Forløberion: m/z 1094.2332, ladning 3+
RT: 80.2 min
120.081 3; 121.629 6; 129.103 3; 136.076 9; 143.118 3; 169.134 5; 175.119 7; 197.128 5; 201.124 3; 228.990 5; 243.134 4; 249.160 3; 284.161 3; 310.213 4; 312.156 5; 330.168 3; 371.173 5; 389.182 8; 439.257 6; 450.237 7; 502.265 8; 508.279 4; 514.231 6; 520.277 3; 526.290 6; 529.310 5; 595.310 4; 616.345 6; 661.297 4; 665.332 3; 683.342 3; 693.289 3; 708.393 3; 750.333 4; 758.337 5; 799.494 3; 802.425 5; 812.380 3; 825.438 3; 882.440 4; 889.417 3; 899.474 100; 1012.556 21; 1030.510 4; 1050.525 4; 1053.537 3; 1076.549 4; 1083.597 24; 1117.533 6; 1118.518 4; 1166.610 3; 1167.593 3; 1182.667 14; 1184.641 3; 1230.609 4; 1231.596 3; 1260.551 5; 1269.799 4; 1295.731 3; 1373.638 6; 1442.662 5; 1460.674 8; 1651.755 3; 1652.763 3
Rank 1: GFTTIYESDM(+15.99)VLSPVLESLVALPWSPSVAR
Reliability: secure
Elemental formula: C150H234N34O46S; Calculated monoisotopic mass: 3279.6737 Da; Precursor mass error: +1.2 ppm; Explained intensity: 73%; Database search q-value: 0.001
Marked peaks: imm F (120.081), imm Y (136.076), int(PV-CO) (169.134), y1 (175.119), int(PV) (197.128), int(LS) (201.124), int(LE) (243.134), int(SPV) (284.161), int(PVL) (310.213), int(LES-H2O) (312.156), int(LES) (330.168), int(PWS) (371.173), b4-H2O (389.182), int(PVLE) (439.257), y8(2+) (450.237), b5-H2O (502.265), b5 (520.277), int(PVLES) (526.290), y5 (529.310), y6 (616.345), b6-H2O (665.332), b6 (683.342), y7 (802.425), b7 (812.380), y8-NH3 (882.440), y8 (899.474), y9 (1012.556), y10 (1083.597), y11 (1182.667), b11 (1260.551), y12 (1295.731), b12 (1373.638), b13-H2O (1442.662), b13 (1460.674)

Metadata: Sample conditions: organism: Metallosphaera javensis and Candidatus Micrarchaeota ARM-1; material: whole cells; treatment: co-culture with symbiont ARM-1. enzyme=trypsin. Instrument = Orbitrap Exploris 480; fragmentation = HCD.